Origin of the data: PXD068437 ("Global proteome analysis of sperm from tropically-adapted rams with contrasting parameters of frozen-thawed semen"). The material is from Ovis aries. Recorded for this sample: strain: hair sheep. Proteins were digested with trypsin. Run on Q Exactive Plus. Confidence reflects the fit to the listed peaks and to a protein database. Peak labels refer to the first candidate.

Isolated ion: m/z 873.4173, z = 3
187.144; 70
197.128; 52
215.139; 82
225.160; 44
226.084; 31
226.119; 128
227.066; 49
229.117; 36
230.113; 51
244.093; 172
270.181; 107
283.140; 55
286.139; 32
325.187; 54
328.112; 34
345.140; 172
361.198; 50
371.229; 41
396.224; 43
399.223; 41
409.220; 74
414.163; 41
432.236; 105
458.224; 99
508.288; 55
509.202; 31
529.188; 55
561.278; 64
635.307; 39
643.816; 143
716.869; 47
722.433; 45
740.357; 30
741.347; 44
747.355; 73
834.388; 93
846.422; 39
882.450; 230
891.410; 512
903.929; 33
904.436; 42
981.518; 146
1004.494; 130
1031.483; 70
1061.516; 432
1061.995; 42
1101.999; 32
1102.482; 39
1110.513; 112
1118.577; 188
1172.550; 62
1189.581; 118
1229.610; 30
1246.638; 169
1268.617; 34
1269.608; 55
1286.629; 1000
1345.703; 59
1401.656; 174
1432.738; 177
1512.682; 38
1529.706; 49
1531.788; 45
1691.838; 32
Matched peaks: y3 = 409.22, y4 = 508.29, y7 = 882.45, y8 = 981.52, y9 = 1118.58, y10 = 1246.64, y11 = 1345.70, y12 = 1432.74, y12^2 = 716.87, y14 = 1691.84, y14^2 = 846.42, y15^2 = 903.93, y18^2 = 1062.00, y19^2 = 1110.51, b3 = 270.18, b4 = 399.22, y10-NH3 = 1229.61, y19-NH3^2 = 1102.00, a4 = 371.23, int GVE = 286.14, int PSND = 414.16, int PSNDD = 529.19, y15^2 isotope = 904.44
Rank 1: LGVEPSNDDC(cam)VSVQHVC(cam)TIVSFR
Conf.: 0.99
Modifications: carbamidomethylation on C10 and carbamidomethylation on C17
Chemical formula: C110H176N32O38S2
Precursor mass error: +1.4 ppm
Matched intensity: 28%
Backbone bonds with an ion: 13 of 22
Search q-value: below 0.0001
Order not fixed by the main ion series: L1-V3, S6-D8, C10-V11, C17-I19, S21-R23
Likely co-fragmented peptide: ITQDPQGLGSWEAWR (2+, m/z 872.43): b2 = 215.14, y2 = 361.20, y3 = 432.24, b4 = 458.22, y4 = 561.28, b7 = 740.36, y5 = 747.36, y6 = 834.39, y7 = 891.41, y8 = 1004.49, y9 = 1061.52, y10 = 1189.58, y11 = 1286.63, y12 = 1401.66, y13 = 1529.71